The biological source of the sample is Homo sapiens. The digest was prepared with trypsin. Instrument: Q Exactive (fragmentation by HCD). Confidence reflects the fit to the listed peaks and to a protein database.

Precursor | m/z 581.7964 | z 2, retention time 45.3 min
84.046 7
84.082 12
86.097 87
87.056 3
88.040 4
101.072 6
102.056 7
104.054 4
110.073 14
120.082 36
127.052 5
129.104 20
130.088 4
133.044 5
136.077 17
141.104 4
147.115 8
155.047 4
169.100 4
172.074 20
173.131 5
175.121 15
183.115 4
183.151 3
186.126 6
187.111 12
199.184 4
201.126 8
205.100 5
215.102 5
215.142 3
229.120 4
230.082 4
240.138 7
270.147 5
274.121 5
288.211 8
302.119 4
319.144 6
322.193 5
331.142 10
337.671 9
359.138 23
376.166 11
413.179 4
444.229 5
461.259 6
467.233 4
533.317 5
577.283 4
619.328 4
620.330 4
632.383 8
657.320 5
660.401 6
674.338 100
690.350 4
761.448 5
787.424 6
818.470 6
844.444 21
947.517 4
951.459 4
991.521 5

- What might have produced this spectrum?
  * GNFGIPC(+57.02)ELR | 0.99

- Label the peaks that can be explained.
  84.046 immonium E-H2O, 86.097 immonium L/I, 87.056 immonium N, 102.056 immonium E, 120.082 immonium F, 133.044 immonium C(cam), 155.047 b2-NH3, 172.074 b2, 175.121 y1, 205.100 internal FG, 302.119 b3-NH3, 319.144 b3, 337.671 y5 2+, 359.138 b4-NH3, 376.166 b4, 577.283 y4, 674.338 y5, 787.424 y6, 844.444 y7, 991.521 y8

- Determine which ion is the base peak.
  The ion y5 accounts for m/z 674.338: the last 5 residues (PCELR), charge 1+.

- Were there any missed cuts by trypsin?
  No site was missed.

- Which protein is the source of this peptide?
  Bifunctional phosphoribosylaminoimidazole carboxylase/phosphoribosylaminoimidazole succinocarboxamide synthetase (PAICS, P22234), residues 289 to 298.